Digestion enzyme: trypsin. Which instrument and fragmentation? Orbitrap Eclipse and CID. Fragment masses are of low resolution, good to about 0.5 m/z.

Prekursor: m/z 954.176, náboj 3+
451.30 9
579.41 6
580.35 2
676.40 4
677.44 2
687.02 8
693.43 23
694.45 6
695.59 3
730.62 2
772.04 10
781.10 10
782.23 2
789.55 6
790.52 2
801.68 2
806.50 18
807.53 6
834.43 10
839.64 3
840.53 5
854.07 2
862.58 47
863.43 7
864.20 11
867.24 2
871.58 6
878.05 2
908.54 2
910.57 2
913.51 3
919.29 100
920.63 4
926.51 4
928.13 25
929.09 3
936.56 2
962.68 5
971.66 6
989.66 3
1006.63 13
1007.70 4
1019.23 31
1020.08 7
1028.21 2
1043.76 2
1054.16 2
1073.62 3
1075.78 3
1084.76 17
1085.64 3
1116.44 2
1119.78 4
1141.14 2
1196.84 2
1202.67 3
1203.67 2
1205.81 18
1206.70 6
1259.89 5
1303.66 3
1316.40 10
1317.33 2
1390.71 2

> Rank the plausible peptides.
(tmtpro)-LYESEFETSSTYISILNQK(tmtpro) (confident, 99%)

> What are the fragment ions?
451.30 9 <y1>
579.41 6 <y2>
580.35 2 <y2 iso1>
676.40 4 <y3-NH3>
677.44 2 <y3-NH3 iso1>
687.02 8 <n/a>
693.43 23 <y3>
694.45 6 <y3 iso1>
695.59 3 <n/a>
730.62 2 <n/a>
772.04 10 <n/a>
781.10 10 <b11-H2O 2+>
782.23 2 <n/a>
789.55 6 <n/a>
790.52 2 <n/a>
801.68 2 <n/a>
806.50 18 <y4>
807.53 6 <y4 iso1>
834.43 10 <n/a>
839.64 3 <n/a>
840.53 5 <n/a>
854.07 2 <n/a>
862.58 47 <b12-H2O 2+>
863.43 7 <n/a>
864.20 11 <n/a>
867.24 2 <n/a>
871.58 6 <b12 2+>
878.05 2 <n/a>
908.54 2 <n/a>
910.57 2 <n/a>
913.51 3 <n/a>
919.29 100 <b13-H2O 2+>
920.63 4 <n/a>
926.51 4 <b5>
928.13 25 <b13 2+>
929.09 3 <n/a>
936.56 2 <n/a>
962.68 5 <n/a>
971.66 6 <b14 2+>
989.66 3 <n/a>
1006.63 13 <y6>
1007.70 4 <y6 iso1>
1019.23 31 <b15-H2O 2+>
1020.08 7 <n/a>
1028.21 2 <n/a>
1043.76 2 <n/a>
1054.16 2 <n/a>
1073.62 3 <b6>
1075.78 3 <n/a>
1084.76 17 <b16 2+>
1085.64 3 <n/a>
1116.44 2 <n/a>
1119.78 4 <y7>
1141.14 2 <n/a>
1196.84 2 <n/a>
1202.67 3 <b7>
1203.67 2 <b7 iso1>
1205.81 18 <b18 2+>
1206.70 6 <n/a>
1259.89 5 <n/a>
1303.66 3 <b8>
1316.40 10 <n/a>
1317.33 2 <n/a>
1390.71 2 <b9>

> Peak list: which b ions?
b5, b6, b7, b8, b9, b12, b13, b14, b16 and b18.